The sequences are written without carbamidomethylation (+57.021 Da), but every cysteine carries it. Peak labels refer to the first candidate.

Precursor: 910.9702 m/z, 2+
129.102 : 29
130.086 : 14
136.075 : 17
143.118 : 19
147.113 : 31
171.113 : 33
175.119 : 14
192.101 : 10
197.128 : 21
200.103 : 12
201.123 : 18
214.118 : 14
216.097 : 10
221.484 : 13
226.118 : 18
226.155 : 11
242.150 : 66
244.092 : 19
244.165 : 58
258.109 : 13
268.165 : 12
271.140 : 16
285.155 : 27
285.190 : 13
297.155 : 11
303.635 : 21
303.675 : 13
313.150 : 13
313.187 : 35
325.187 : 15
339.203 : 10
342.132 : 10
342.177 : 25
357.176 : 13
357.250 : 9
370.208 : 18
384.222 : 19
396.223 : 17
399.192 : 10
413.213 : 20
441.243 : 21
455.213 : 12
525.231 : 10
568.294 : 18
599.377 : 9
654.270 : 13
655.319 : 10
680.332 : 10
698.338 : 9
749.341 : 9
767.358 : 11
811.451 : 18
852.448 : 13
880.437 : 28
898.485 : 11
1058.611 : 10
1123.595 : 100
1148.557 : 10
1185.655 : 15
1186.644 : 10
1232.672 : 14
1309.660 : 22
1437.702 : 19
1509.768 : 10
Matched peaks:
ion	m/z
y1 +K	147.113
y2 +P	244.165
y3 +L	357.250
y5 +EL	599.377
y7 +PD	811.451
y8 +S	898.485
y10 +PQ	1123.595
y12 +GE	1309.660
y14 +GA	1437.702
b2 +AV	171.113
b3 +A	242.150
b4 +A	313.187
b5 +A	384.222
b6 +G	441.243
b9 +AGE	698.338
y1-H2O	129.102
y1-NH3	130.086
y2-H2O	226.155
b9-H2O	680.332
a2	143.118
a4	285.190
internal AAG	200.103
internal AAA	214.118
internal QS	216.097
internal PQ	226.118
internal AGE	258.109
internal AAAG	271.140
internal PQS	313.150
internal PDEL	455.213
internal PQSPD	525.231
internal PDELL	568.294
internal PQSPDE	654.270
ID: AVAAAGAGEPQSPDELLPK
Match confidence: near certain
Next best: none
Modified residues: none
Monoisotopic mass: 1819.9316 Da
Precursor mass error: -3.2 ppm
Intensity explained: 60%
Organism: Homo sapiens
Peptide ends: one end was not made by the enzyme
Stretches of unproven order: A1-V2, G8-E9, P10-Q11, P13-D14, E15-L16

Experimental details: Species listed for the study: Caenorhabditis elegans and Homo sapiens. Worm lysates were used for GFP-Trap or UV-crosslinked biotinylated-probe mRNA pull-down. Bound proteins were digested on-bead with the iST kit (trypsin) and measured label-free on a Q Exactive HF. The protease used was trypsin. Acquired on Q Exactive HF with HCD.